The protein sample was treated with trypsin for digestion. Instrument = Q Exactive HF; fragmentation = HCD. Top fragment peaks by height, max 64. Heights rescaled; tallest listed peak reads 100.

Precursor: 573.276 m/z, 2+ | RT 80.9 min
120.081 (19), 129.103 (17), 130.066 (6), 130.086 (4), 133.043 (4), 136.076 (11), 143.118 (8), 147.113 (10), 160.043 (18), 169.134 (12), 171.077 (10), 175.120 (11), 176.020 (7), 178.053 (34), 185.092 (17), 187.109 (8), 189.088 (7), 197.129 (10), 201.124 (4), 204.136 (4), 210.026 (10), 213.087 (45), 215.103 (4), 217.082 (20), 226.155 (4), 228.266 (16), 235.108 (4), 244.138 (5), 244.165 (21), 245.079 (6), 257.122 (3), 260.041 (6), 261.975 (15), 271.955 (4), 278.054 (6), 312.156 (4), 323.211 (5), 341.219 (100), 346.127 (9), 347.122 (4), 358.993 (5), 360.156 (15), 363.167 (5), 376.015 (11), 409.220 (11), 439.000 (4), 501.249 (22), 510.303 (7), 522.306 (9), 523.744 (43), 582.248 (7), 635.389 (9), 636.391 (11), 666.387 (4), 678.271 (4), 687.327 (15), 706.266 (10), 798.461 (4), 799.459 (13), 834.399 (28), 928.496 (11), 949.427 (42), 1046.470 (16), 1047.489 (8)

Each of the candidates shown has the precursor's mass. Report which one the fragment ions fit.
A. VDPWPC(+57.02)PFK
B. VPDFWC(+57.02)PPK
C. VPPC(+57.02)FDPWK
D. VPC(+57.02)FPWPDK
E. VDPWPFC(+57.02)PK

B (VPDFWC(+57.02)PPK). The b and y ion matches total 6 for A, 11 for B, 5 for C, 5 for D and 7 for E.

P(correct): 0.99
Interpreted peaks: immonium F at 120.081 | y1-H2O at 129.103 | y1-NH3 at 130.086 | immonium C(cam) at 133.043 | y1 at 147.113 | a2 at 169.134 | int(PD-CO) at 185.092 | b2 at 197.129 | int(PD) at 213.087 | y2-H2O at 226.155 | y2 at 244.165 | b3 at 312.156 | y3 at 341.219 | int(PDF) at 360.156 | y4 at 501.249 | y8 2+ at 523.744 | y5 at 687.327 | int(PDFWC(+57.02)) at 706.266 | y6 at 834.399 | y7 at 949.427 | y8 at 1046.470
Probably mixed in: TDEYLIFSR/2 at m/z 572.29, with y1 at 175.120 | b2 at 217.082 | b3 at 346.127 | y3 at 409.220 | y4 at 522.306 | y5 at 635.389